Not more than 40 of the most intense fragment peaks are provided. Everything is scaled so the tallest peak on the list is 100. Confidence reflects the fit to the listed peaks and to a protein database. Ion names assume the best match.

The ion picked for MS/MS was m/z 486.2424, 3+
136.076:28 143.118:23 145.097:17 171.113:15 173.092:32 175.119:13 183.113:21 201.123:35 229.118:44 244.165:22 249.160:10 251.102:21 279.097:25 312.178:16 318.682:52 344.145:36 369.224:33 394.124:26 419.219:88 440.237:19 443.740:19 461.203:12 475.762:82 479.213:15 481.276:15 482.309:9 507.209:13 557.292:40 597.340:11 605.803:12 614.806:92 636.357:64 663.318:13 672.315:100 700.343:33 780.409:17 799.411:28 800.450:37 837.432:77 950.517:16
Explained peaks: 136.076 Y immonium; 143.118 int(LG-CO); 171.113 int(LG); 175.119 y1; 201.123 a2; 229.118 b2; 251.102 int(DY-CO); 279.097 int(DY); 312.178 y2; 318.682 y5^2; 344.145 b3; 394.124 int(DDY); 419.219 y8^2; 440.237 y3; 475.762 y9^2; 479.213 a4; 507.209 b4; 557.292 y10^2; 605.803 y11-H2O^2; 614.806 y11^2; 636.357 y5; 663.318 y12-H2O^2; 672.315 y12^2; 780.409 y7; 837.432 y8; 950.517 y9
Rank 1: LDDYLGGSPVQHR
Confidence in the match: near certain, 99%
Molecular formula: C63H97N19O21
Cleavages seen: 10 of 12

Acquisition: Species sampled: Homo sapiens. Fragmented by HCD.